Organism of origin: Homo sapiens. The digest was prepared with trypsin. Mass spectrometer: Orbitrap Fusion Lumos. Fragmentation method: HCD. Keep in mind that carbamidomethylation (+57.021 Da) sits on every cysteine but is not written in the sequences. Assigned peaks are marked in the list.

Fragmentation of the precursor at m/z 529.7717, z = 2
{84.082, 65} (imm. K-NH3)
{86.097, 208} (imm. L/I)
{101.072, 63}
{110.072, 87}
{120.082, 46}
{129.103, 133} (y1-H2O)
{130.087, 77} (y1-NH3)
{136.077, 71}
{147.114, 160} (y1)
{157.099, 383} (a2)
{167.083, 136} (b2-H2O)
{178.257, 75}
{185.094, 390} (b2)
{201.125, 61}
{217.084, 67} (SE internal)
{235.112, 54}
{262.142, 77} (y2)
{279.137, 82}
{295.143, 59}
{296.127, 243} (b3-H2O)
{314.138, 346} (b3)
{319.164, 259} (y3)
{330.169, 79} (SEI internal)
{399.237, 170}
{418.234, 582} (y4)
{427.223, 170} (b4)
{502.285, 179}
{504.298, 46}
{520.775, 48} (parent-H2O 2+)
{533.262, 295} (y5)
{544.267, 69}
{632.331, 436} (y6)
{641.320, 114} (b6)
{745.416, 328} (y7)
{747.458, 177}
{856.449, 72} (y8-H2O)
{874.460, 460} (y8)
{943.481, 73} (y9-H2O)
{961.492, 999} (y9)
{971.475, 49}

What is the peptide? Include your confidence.
PSEIVDVGDK
Probability: 99%

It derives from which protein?
Zinc finger CCHC domain-containing protein 17 (ZCCHC17, Q9NP64), residues 57 to 66.